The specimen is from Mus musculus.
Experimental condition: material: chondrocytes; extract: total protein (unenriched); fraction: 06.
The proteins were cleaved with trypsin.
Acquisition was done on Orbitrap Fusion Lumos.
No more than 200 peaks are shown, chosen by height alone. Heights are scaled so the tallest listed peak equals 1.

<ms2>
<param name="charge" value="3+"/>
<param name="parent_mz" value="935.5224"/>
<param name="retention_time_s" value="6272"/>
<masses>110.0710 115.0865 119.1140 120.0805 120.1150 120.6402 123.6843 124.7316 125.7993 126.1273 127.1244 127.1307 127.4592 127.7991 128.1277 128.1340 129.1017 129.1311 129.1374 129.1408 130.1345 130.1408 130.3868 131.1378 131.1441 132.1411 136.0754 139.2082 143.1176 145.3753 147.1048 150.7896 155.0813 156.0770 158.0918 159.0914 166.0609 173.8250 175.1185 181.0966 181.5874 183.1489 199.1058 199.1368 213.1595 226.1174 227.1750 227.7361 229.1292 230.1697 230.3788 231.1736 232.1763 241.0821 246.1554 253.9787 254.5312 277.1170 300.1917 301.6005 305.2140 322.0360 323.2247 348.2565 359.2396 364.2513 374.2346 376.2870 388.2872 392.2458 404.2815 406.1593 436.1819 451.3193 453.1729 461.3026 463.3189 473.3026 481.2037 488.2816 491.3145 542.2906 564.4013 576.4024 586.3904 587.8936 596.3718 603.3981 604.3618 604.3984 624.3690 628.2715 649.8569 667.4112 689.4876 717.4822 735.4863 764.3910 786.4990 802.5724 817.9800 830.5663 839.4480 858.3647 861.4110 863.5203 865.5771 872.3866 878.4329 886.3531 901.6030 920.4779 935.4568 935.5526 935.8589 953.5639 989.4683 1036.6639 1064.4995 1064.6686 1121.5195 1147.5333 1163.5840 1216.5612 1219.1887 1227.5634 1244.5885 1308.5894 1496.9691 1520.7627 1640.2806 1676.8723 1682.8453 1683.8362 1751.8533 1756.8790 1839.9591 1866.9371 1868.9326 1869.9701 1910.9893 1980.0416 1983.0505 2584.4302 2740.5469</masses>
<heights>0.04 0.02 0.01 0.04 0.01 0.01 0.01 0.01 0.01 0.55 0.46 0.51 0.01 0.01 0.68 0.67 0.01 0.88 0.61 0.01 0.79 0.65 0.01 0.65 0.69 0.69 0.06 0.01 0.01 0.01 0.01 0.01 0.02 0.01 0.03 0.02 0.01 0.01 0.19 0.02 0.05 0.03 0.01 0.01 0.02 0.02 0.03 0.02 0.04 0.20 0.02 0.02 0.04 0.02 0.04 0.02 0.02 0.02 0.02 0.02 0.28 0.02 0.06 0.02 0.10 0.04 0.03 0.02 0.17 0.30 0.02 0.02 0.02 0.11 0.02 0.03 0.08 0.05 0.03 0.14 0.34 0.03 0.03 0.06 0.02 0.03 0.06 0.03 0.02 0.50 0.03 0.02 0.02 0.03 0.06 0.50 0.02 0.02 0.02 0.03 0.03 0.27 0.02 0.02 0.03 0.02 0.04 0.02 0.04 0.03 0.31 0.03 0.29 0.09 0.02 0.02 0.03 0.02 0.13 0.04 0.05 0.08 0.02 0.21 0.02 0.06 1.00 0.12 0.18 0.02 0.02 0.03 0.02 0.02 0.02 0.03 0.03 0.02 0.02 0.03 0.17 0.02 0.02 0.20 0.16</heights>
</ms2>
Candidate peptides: {"[TMTpro]-SVLLLAYK[TMTpro]PM[Oxidation]EGNFEEIAR": 0.99}
Chemical formula: C115[13C]14H208N26[15N]4O36S
Mass error: +0.5 ppm
Protein's organism: Mus musculus
Neutral mass: 2803.545 Da
Order taken from the database: P9-M10, E11-G12, F14-E15
Peak identities: y1 at 175.12, y2 at 246.16, y3 at 359.24, y4 at 488.28, y6 at 764.39, y7 at 878.43, y9 at 1064.50, y11 at 1308.59, b1 at 392.25, b2 at 491.31, b3 at 604.40, b4 at 717.48, b5 at 830.57, b6 at 901.60, b7 at 1064.67, b8 at 1496.97, y1-NH3 at 158.09, y2-NH3 at 229.13, y7-NH3 at 861.41, y10-CH4SO at 1147.53, y11-CH4SO at 1244.59, y13-CH4SO at 1839.96, y14-CH4SO at 1910.99, b2-H2O at 473.30, b3-H2O at 586.39, a1 at 364.25, a2 at 463.32, a3 at 576.40, a4 at 689.49, a5 at 802.57, int VL at 213.16, int LL at 227.18, int FE at 277.12, int FEE at 406.16, int YK[TMTpro] at 596.37, int AYK[TMTpro] at 667.41, F immonium at 120.08, Y immonium at 136.08, cleaved tag at 305.21, tag reporter at 126.13, tag reporter at 127.12, tag reporter at 127.13, tag reporter at 128.13, tag reporter at 128.13, tag reporter at 129.13, tag reporter at 129.14, tag reporter at 129.14, tag reporter at 130.13, tag reporter at 130.14, tag reporter at 131.14, tag reporter at 131.14, tag reporter at 132.14